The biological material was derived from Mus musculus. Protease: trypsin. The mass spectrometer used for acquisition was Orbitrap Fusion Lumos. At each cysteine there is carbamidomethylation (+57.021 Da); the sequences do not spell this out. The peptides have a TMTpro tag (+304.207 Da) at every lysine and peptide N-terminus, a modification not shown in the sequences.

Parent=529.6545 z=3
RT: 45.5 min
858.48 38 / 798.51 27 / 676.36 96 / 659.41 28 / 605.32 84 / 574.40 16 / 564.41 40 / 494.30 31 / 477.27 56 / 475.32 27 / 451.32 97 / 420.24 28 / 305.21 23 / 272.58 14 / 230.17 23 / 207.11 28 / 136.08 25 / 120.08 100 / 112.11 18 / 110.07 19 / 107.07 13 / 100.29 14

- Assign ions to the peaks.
  451.32 [y1 +K]; 564.41 [y2 +L]; 798.51 [y4 +SF]; 477.27 [b2 +GD]; 605.32 [b3 +Q]; 676.36 [b4 +A]; 120.08 [immonium F]; 305.21 [tag ion]

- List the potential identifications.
  GDQALSFLK (0.99)